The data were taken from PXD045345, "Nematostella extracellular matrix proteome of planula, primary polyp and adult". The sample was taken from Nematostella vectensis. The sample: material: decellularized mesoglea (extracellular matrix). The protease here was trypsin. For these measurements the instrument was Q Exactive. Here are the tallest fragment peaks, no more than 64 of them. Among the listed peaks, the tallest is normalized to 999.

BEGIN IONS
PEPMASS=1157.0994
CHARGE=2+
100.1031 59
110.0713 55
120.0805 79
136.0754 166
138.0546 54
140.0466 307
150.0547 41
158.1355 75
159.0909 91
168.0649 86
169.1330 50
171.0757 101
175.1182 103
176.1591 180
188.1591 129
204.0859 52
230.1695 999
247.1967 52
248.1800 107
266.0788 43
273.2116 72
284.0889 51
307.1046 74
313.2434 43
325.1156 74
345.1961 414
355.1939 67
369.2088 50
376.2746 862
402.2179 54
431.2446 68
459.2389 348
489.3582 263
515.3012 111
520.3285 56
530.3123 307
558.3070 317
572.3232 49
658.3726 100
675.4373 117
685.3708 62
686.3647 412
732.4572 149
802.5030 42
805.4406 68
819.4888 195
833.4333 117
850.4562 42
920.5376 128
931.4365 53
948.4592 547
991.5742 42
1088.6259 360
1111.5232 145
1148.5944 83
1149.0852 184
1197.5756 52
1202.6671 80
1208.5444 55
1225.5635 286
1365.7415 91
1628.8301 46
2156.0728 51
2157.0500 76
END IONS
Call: [TMT6plex]-DNVQFDYNPATSGWIK[TMT6plex]
Estimated probability: 0.99
Mods: a TMT 6/10/11-plex tag on the N-terminus and a TMT 6/10/11-plex tag on K16
Calculated mass: 2312.1843 Da
Bond coverage: 15 of 15
Protein: Aminopeptidase (NEMVEDRAFT_v1g102784, A7S394)
Residues: 521-536
Taxon: Nematostella vectensis
Residues the ladder does not order: none
Fragment annotation:
ion	m/z
y1	376.2746
y2	489.3582
y3	675.4373
y4	732.4572
y5	819.4888
y6	920.5376
y7	991.5742
y8	1088.6259
y9	1202.6671
y10	1365.7415
b1	345.1961
b2	459.2389
b3	558.3070
b4	686.3647
b5	833.4333
b6	948.4592
b7	1111.5232
b8	1225.5635
b6-NH3	931.4365
b8-NH3	1208.5444
a2	431.2446
a3	530.3123
a4	658.3726
a5	805.4406
a8	1197.5756
F immonium	120.0805
Y immonium	136.0754
W immonium	159.0909
cleaved tag	230.1695